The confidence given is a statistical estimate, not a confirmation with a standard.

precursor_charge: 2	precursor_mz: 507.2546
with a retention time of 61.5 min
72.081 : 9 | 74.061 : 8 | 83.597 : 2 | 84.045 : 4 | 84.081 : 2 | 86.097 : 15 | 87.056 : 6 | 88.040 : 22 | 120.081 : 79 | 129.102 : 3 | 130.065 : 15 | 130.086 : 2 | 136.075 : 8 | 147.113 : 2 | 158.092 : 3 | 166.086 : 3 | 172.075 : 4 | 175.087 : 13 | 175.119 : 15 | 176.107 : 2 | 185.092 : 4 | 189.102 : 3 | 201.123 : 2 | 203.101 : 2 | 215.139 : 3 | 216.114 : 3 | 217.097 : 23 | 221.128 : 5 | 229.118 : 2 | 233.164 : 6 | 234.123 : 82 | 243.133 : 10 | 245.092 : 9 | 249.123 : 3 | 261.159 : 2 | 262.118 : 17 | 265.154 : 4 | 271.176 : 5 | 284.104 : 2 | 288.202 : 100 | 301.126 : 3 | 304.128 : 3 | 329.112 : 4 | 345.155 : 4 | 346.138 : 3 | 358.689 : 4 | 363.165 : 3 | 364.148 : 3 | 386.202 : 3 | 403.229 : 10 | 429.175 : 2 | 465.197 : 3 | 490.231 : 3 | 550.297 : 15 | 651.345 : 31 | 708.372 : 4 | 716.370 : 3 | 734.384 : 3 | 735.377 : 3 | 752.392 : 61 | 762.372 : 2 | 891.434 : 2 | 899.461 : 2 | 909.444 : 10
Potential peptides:
#1 NFTTFDLR (prob. 99%)
Formula: C46H68N12O14
Calculated monoisotopic mass: 1012.4978 Da
Matched intensity: 76%
Cleavages seen: 7 of 7
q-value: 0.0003
Residues the ladder does not order: none
Fragment annotation:
288.202	y2
234.123	a2
120.081	imm(F)
752.392	y6
651.345	y5
88.040	imm(D)
262.118	b2
175.119	y1
550.297	y4
86.097	imm(L/I)
403.229	y3
245.092	b2-NH3
74.061	imm(T)
87.056	a1
271.176	y2-NH3
221.128	internal FT-CO
345.155	b3-H2O
185.092	internal TT-H2O
734.384	y6-H2O
249.123	internal FT
363.165	b3
386.202	y3-NH3
465.197	internal TTFD
346.138	b3-NH3
158.092	y1-NH3
364.148	internal TFD
203.101	internal TT
899.461	y7
229.118	internal DL
201.123	internal DL-CO

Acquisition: The sample was sourced from Segatella baroniae B14. Sample conditions: strain: B14; material: cells; medium: M2-B. Protein cleavage by trypsin. The mass spectrometer used was Q Exactive HF, with HCD as the fragmentation method.